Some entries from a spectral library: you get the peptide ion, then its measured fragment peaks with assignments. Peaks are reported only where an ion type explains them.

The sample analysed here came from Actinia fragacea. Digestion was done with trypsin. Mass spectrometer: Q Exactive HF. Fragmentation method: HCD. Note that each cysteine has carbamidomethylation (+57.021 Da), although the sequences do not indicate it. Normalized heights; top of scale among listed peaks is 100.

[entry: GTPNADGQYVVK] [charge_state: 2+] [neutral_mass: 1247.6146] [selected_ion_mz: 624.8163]
	MZ 101.072 | rel 25 | annotation Imm-Q
	MZ 129.103 | rel 100 | annotation y1-H2O
	MZ 130.087 | rel 34 | annotation y1-NH3
	MZ 131.082 | rel 18 | annotation a2
	MZ 136.076 | rel 82 | annotation Imm-Y
	MZ 147.113 | rel 77 | annotation y1
	MZ 159.077 | rel 20 | annotation b2
	MZ 246.182 | rel 31 | annotation y2
	MZ 283.141 | rel 17 | annotation int(PNA)
	MZ 345.251 | rel 13 | annotation y3
	MZ 398.166 | rel 16 | annotation int(PNAD)
	MZ 508.314 | rel 14 | annotation y4
	MZ 537.268 | rel 23 | annotation y10-NH3++
	MZ 545.781 | rel 83 | annotation y10++
	MZ 693.393 | rel 36 | annotation y6
	MZ 808.420 | rel 40 | annotation y7
	MZ 879.457 | rel 63 | annotation y8
	MZ 993.500 | rel 66 | annotation y9
	MZ 1090.556 | rel 19 | annotation y10
Conf.: 0.99

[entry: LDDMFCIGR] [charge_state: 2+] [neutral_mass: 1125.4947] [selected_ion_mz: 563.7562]
	MZ 104.053 | rel 11 | annotation Imm-M
	MZ 120.081 | rel 44 | annotation Imm-F
	MZ 143.118 | rel 7 | annotation int(IG-CO)
	MZ 171.113 | rel 23 | annotation int(IG)
	MZ 175.119 | rel 26 | annotation y1
	MZ 201.124 | rel 100 | annotation a2
	MZ 229.119 | rel 68 | annotation b2
	MZ 232.141 | rel 25 | annotation y2
	MZ 246.126 | rel 9 | annotation int(CI-CO)
	MZ 274.121 | rel 7 | annotation int(CI)
	MZ 308.106 | rel 8 | annotation int(FC)
	MZ 316.151 | rel 38 | annotation a3
	MZ 344.145 | rel 69 | annotation b3
	MZ 345.224 | rel 16 | annotation y3
	MZ 505.255 | rel 56 | annotation y4
	MZ 652.323 | rel 85 | annotation y5
	MZ 783.363 | rel 51 | annotation y6
	MZ 898.390 | rel 83 | annotation y7
	MZ 1013.417 | rel 66 | annotation y8
Conf.: 0.99